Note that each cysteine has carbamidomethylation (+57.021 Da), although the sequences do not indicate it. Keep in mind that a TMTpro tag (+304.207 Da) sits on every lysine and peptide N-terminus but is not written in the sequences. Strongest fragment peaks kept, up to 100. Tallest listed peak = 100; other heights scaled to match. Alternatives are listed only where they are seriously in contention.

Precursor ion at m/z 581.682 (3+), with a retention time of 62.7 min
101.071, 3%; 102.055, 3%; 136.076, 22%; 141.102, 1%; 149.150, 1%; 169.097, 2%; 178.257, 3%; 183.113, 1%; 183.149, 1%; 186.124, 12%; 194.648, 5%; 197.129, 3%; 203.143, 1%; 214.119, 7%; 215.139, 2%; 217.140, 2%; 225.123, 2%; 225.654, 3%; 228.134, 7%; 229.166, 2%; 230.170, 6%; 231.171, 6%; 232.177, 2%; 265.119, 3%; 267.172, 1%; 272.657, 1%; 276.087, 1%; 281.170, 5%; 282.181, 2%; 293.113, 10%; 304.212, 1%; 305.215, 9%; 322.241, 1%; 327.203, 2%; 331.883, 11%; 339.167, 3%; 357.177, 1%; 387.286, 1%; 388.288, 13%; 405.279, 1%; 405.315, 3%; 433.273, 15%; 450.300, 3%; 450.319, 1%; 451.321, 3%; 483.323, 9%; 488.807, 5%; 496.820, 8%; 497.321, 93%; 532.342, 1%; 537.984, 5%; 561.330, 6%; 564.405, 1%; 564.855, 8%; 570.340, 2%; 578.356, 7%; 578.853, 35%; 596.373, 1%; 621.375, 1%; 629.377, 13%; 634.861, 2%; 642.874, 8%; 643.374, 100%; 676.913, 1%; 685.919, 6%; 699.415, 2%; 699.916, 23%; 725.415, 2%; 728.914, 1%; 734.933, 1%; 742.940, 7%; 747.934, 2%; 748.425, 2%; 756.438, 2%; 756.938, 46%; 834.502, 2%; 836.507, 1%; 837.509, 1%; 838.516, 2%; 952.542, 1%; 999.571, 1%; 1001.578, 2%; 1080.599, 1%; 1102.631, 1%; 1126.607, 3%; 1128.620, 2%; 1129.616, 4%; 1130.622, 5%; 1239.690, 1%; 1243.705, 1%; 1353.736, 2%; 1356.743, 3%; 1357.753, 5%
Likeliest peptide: QQKYEINVL, 99%
Elemental formula: C67[13C]14H133N15[15N]4O22; Neutral mass: 1742.024 Da; Termini: one end was not made by the enzyme
Annotated peaks: 101.071 -> imm Q | 102.055 -> imm E | 136.076 -> imm Y | 186.124 -> int(NV-CO) | 214.119 -> int(NV) | 228.134 -> int(IN) | 231.171 -> y2+ | 232.177 -> y2+ iso1 | 265.119 -> int(YE-CO) | 293.113 -> int(YE) | 305.215 -> whole tag | 327.203 -> y3-H2O+ | 339.167 -> int(EIN-H2O) | 357.177 -> int(EIN) | 405.279 -> a1+ | 433.273 -> b1+ | 488.807 -> b3-NH3++ | 497.321 -> b3++ | 561.330 -> b2+ | 570.340 -> b4-NH3++ | 578.853 -> b4++ | 596.373 -> int(KY) | 634.861 -> b5-NH3++ | 643.374 -> b5++ | 699.916 -> b6++ | 725.415 -> int(KYE) | 747.934 -> b7-H2O++ | 748.425 -> b7-NH3++ | 756.938 -> b7++

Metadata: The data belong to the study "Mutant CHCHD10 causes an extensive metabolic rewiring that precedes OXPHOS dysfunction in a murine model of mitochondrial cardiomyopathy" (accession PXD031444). The specimen is from Mus musculus. Protein cleavage by trypsin. The peptide ions were fragmented by HCD; the mass spectrometer was Orbitrap Fusion Lumos.